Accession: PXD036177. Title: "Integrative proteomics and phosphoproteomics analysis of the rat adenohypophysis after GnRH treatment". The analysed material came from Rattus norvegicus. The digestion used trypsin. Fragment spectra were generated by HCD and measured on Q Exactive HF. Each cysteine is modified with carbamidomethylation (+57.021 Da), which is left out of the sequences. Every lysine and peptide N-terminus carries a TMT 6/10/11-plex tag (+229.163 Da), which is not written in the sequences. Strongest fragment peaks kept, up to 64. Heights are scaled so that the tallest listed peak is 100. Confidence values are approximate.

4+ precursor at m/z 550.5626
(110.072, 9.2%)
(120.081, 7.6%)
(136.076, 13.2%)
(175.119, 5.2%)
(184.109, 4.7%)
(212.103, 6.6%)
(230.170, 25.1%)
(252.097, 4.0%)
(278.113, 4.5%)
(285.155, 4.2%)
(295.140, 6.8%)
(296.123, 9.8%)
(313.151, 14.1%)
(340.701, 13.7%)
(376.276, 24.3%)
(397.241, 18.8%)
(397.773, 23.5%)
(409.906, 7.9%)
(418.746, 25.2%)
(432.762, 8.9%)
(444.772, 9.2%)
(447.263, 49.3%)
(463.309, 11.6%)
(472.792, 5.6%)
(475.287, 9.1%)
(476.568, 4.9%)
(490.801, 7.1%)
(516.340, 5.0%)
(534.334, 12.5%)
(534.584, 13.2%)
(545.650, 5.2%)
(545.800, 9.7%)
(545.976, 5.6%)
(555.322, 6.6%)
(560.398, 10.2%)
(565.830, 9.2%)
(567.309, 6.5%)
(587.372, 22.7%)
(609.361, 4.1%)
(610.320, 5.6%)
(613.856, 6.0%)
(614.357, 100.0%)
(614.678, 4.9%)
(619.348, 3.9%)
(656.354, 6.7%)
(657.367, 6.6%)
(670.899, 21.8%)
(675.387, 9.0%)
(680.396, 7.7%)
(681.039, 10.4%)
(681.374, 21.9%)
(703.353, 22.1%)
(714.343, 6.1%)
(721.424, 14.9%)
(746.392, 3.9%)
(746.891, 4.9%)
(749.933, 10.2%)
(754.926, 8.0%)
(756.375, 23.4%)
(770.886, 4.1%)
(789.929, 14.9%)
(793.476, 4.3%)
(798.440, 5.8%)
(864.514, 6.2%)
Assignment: WKDSDEADLVLAK with a sodium ion in place of a proton (+21.982 Da) (unlocalised) (confidence 0.40)
Measured neutral mass: 2198.221 Da
Peak identities:
(110.072, 9.2%) [?]
(120.081, 7.6%) [?]
(136.076, 13.2%) [?]
(175.119, 5.2%) [?]
(184.109, 4.7%) [?]
(212.103, 6.6%) [?]
(230.170, 25.1%) [intact tag]
(252.097, 4.0%) [?]
(278.113, 4.5%) [?]
(285.155, 4.2%) [?]
(295.140, 6.8%) [?]
(296.123, 9.8%) [?]
(313.151, 14.1%) [?]
(340.701, 13.7%) [?]
(376.276, 24.3%) [y1]
(397.241, 18.8%) [?]
(397.773, 23.5%) [?]
(409.906, 7.9%) [?]
(418.746, 25.2%) [?]
(432.762, 8.9%) [?]
(444.772, 9.2%) [b3(2+)]
(447.263, 49.3%) [?]
(463.309, 11.6%) [?]
(472.792, 5.6%) [?]
(475.287, 9.1%) [?]
(476.568, 4.9%) [?]
(490.801, 7.1%) [y7(2+)]
(516.340, 5.0%) [?]
(534.334, 12.5%) [?]
(534.584, 13.2%) [?]
(545.650, 5.2%) [?]
(545.800, 9.7%) [b5(2+)]
(545.976, 5.6%) [?]
(555.322, 6.6%) [y8(2+)]
(560.398, 10.2%) [y3]
(565.830, 9.2%) [?]
(567.309, 6.5%) [?]
(587.372, 22.7%) [?]
(609.361, 4.1%) [?]
(610.320, 5.6%) [b6(2+)]
(613.856, 6.0%) [?]
(614.357, 100.0%) [?]
(614.678, 4.9%) [?]
(619.348, 3.9%) [?]
(656.354, 6.7%) [y10(2+)]
(657.367, 6.6%) [?]
(670.899, 21.8%) [?]
(675.387, 9.0%) [?]
(680.396, 7.7%) [?]
(681.039, 10.4%) [?]
(681.374, 21.9%) [?]
(703.353, 22.1%) [?]
(714.343, 6.1%) [b8(2+)]
(721.424, 14.9%) [?]
(746.392, 3.9%) [?]
(746.891, 4.9%) [?]
(749.933, 10.2%) [?]
(754.926, 8.0%) [?]
(756.375, 23.4%) [?]
(770.886, 4.1%) [b9(2+)]
(789.929, 14.9%) [?]
(793.476, 4.3%) [?]
(798.440, 5.8%) [?]
(864.514, 6.2%) [?]